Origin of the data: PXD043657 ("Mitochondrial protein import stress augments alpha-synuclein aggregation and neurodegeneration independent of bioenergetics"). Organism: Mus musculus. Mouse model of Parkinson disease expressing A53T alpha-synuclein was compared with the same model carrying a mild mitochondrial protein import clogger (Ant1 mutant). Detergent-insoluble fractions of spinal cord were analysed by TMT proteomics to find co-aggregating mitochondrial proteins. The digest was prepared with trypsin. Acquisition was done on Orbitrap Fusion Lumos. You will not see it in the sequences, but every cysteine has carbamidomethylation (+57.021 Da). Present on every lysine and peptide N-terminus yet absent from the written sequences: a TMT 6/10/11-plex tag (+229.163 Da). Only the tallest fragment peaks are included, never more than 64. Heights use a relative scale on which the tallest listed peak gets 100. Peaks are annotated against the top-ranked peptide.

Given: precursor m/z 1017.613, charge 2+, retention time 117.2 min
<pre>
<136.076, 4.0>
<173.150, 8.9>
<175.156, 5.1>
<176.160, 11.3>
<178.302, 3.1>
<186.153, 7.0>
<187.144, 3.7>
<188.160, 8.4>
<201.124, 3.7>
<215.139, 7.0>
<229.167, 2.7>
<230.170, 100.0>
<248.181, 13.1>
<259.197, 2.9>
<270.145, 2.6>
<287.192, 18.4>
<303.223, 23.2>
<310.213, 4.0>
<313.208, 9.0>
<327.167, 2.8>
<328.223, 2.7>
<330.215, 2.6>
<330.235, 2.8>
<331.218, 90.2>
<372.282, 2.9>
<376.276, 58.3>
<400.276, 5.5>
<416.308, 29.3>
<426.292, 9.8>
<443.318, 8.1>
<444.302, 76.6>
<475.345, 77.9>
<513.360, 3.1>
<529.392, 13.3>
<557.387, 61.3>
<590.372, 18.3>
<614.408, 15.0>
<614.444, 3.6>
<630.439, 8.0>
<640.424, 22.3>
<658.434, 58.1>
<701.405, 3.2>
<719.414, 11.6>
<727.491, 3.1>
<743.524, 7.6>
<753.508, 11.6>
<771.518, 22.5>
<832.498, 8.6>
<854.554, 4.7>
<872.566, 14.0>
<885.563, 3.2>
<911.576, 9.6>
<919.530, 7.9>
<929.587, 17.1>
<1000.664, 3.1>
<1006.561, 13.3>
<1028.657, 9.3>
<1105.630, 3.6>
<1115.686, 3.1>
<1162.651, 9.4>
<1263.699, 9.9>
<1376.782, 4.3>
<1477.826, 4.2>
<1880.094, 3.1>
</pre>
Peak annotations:
y(1) +K: 376.276
y(2) +V: 475.345
y(3) +D: 590.372
y(4) +E: 719.414
y(5) +L: 832.498
y(6) +S: 919.530
y(7) +S: 1006.561
y(8) +V: 1105.630
y(9) +G: 1162.651
y(10) +T: 1263.699
y(11) +L: 1376.782
y(12) +T: 1477.826
b(1) +T: 331.218
b(2) +I: 444.302
b(3) +L: 557.387
b(4) +T: 658.434
b(5) +L: 771.518
b(6) +T: 872.566
b(7) +G: 929.587
b(8) +V: 1028.657
b(9) +S: 1115.686
y(4)-H2O: 701.405
b(2)-H2O: 426.292
b(4)-H2O: 640.424
b(5)-H2O: 753.508
b(6)-H2O: 854.554
b(7)-H2O: 911.576
a(1): 303.223
a(2): 416.308
a(3): 529.392
a(4): 630.439
a(5): 743.524
a(8): 1000.664
int. LT-CO: 187.144
int. SL: 201.124
int. LT: 215.139
int. ILT-H2O: 310.213
int. ILT: 328.223
whole tag: 230.170
Candidates:
1. TILTLTGVSSLEDVK, near certain, 99%
Mods: only the fixed ones
Intensity explained: 85%
Cleavages seen: 14 of 14
Protein match: Glycerol-3-phosphate phosphatase (Pgp, Q8CHP8)
Protein positions: 276-290
Taxon: Mus musculus
Observed mass: 2033.211 Da
Residues whose order the peaks leave open: none